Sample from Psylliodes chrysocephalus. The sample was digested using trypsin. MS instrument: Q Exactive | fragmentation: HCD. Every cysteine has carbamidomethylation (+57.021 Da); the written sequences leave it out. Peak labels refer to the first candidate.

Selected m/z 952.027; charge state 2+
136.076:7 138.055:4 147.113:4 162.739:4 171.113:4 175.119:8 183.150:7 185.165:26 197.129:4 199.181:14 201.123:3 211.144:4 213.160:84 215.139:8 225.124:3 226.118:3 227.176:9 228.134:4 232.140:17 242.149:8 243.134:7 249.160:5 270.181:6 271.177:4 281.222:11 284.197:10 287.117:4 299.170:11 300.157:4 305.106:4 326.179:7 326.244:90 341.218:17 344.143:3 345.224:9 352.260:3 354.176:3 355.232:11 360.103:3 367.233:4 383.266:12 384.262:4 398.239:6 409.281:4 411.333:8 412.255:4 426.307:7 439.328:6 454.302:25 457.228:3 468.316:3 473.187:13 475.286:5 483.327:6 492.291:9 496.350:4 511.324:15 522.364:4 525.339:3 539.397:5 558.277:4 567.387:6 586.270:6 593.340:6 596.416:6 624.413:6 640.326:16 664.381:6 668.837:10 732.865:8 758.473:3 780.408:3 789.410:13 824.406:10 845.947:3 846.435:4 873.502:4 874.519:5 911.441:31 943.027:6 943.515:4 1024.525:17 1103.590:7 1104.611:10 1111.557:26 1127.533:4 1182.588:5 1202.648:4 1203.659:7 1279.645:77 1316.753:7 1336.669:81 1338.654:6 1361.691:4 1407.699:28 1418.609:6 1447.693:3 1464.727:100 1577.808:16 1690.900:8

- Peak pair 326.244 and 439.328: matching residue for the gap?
  The peaks are 113.084 apart, matching leucine or isoleucine (L/I) with residue mass 113.084.

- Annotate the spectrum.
  171.113 (int IG); 175.119 (y1); 185.165 (a2); 199.181 (int LI-CO); 201.123 (int SL); 213.160 (b2); 226.118 (int AGP); 227.176 (int LI); 232.140 (y2); 242.149 (int IGA); 284.197 (int LIG); 299.170 (int IGAG); 326.244 (b3); 345.224 (y3); 355.232 (int LIGA); 383.266 (int VLIG); 411.333 (a4); 439.328 (b4); 492.291 (y4); 496.350 (b5); 567.387 (b6); 593.340 (y5); 596.416 (a7); 624.413 (b7); 640.326 (y12++); 664.381 (y6); 668.837 (y13++); 732.865 (y15++); 780.408 (y16-H2O++); 789.410 (y16++); 824.406 (y7); 845.947 (y17++); 911.441 (y8); 943.027 (p-H2O++); 943.515 (p-NH3++); 1024.525 (y9); 1111.557 (y10); 1182.588 (y11); 1279.645 (y12); 1336.669 (y13); 1407.699 (y14); 1447.693 (y15-NH3); 1464.727 (y15); 1577.808 (y16); 1690.900 (y17)

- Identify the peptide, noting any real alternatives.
  IVLIGAGPASLSCATFLGR, 99%

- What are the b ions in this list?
  b2, b3, b4, b5, b6 and b7.

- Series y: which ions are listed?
  y1, y2, y3, y4, y5, y6, y7, y8, y9, y10, y11, y12, y13, y14, y15, y16 and y17.

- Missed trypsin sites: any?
  No missed sites.